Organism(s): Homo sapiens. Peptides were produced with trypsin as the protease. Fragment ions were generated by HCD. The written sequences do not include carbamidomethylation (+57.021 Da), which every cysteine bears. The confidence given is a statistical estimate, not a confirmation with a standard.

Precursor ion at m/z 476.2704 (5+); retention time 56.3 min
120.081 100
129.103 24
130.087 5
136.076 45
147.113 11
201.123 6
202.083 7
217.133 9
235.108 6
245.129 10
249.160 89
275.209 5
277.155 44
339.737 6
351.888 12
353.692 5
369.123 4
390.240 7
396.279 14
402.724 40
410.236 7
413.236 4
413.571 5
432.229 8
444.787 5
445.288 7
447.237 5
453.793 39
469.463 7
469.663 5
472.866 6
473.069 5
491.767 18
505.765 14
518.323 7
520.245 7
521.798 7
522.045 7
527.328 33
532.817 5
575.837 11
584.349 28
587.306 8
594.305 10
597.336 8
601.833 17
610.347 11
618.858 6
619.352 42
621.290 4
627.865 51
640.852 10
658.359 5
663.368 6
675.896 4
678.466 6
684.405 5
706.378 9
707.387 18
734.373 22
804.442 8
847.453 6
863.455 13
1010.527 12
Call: YILTKEDFLSNFDIFKKKK
Posterior probability: 99%
Modified residues: none
Molecular formula: C114H177N25O30
Matched intensity: 71%
Backbone bonds with an ion: 12 of 18
Protein: Sodium-coupled monocarboxylate transporter 1 (SLC5A8, Q8N695)
Residues: 554-572
Species: Homo sapiens
Stretches of unproven order: Y1-I2, T4-D7, F15-K17
Labelled peaks:
120.081 100 immonium F
129.103 24 y1-18
130.087 5 y1-17
136.076 45 immonium Y
147.113 11 y1
201.123 6 int. LS
202.083 7 int. SN
217.133 9 ?
235.108 6 ?
245.129 10 ?
249.160 89 a2
275.209 5 y2
277.155 44 b2
339.737 6 y5^2
351.888 12 y8^3
353.692 5 ?
369.123 4 ?
390.240 7 b3
396.279 14 y6^2
402.724 40 ?
410.236 7 ?
413.236 4 ?
413.571 5 ?
432.229 8 b7^2
444.787 5 y7-18^2
445.288 7 ?
447.237 5 ?
453.793 39 y7^2
469.463 7 ?
469.663 5 ?
472.866 6 precursor-17^5
473.069 5 precursor-17^5 13C
491.767 18 ?
505.765 14 b8^2
518.323 7 y8-18^2
520.245 7 int. KEDF
521.798 7 ?
522.045 7 ?
527.328 33 y8^2
532.817 5 ?
575.837 11 y9-17^2
584.349 28 y9^2
587.306 8 ?
594.305 10 ?
597.336 8 ?
601.833 17 ?
610.347 11 ?
618.858 6 y10-18^2
619.352 42 y10-17^2
621.290 4 ?
627.865 51 y10^2
640.852 10 ?
658.359 5 ?
663.368 6 y16^3
675.896 4 y11-17^2
678.466 6 y5
684.405 5 y11^2
706.378 9 ?
707.387 18 ?
734.373 22 ?
804.442 8 ?
847.453 6 ?
863.455 13 b7
1010.527 12 b8